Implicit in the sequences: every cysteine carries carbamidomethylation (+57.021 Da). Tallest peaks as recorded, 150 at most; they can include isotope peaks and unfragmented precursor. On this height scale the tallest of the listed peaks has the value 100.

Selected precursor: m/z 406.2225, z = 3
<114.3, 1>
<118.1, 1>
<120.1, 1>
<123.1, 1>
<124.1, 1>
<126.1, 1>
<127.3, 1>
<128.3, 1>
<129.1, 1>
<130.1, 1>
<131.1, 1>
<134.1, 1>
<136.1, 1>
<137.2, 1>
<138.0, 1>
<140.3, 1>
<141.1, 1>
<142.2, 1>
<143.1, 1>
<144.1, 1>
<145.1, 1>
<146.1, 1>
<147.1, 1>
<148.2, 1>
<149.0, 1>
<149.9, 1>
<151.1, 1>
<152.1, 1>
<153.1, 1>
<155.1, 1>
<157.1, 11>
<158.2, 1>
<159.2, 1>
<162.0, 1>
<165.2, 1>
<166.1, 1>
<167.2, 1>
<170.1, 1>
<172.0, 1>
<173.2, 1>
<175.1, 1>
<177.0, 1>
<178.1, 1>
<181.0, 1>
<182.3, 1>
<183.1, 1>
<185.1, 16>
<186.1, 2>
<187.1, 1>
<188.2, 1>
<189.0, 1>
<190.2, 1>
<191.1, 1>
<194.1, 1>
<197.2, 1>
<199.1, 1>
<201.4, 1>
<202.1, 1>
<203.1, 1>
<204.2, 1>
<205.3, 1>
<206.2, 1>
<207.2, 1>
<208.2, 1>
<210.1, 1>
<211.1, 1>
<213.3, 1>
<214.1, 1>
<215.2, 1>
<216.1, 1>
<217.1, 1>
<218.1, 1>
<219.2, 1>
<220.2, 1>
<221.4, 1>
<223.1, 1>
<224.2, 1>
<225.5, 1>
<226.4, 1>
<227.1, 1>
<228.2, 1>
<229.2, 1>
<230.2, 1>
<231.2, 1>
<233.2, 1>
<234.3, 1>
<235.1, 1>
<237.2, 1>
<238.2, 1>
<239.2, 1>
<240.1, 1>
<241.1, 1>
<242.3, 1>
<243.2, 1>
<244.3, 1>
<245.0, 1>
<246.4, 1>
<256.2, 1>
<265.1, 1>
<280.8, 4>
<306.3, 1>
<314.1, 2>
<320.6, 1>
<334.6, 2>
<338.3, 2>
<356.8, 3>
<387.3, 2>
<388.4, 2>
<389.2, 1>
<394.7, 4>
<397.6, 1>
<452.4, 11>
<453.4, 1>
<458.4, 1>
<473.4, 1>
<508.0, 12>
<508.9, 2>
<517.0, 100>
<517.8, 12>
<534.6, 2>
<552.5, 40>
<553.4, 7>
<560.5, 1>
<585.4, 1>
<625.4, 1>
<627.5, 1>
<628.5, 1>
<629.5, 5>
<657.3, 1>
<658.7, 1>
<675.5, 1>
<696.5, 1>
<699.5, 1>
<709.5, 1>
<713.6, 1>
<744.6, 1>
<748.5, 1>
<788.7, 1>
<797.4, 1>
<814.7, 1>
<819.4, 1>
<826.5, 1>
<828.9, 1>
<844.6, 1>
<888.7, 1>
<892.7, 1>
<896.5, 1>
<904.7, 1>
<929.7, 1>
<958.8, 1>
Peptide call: LAEDIDSAVKR
Match confidence: 0.99
Other contenders: none close
Formula: C51H89N15O19
Theoretical neutral mass: 1215.6459 Da
Precursor error: -0.2 ppm
Intensity explained: 73%
Bonds covered: 5 of 10
Measured neutral mass: 1215.646 Da
Order taken from the database: I5-D6, S7-R11
Annotation: 157.1: a(2)+ or y(1)-H2O+, 185.1: b(2)+, 280.8: y(5)++, 314.1: b(3)+, 394.7: y(7)++, 452.4: y(8)++, 508.0: y(9)-H2O++, 517.0: y(9)++, 552.5: y(10)++

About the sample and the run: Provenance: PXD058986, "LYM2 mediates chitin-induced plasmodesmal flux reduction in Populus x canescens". The sample material stems from Populus tremula x Populus alba. Leaf extract chitin magnetic-bead pull-down, SDS-PAGE, excised gel region in-gel trypsin digest, C18 stage tip; nanoLC on Acclaim PepMap RSLC, Orbitrap Velos Pro, data-dependent top15 CID in ion trap (MaxQuant peak lists). Sample details: strain: INRA 717-1B4; material: leaf; extract: chitin bead affinity pull-down, SDS-PAGE gel slice in-gel tryptic digest. The digestion used trypsin. Which instrument? LTQ Orbitrap Velos. Fragment masses are of low resolution, good to about 0.5 m/z.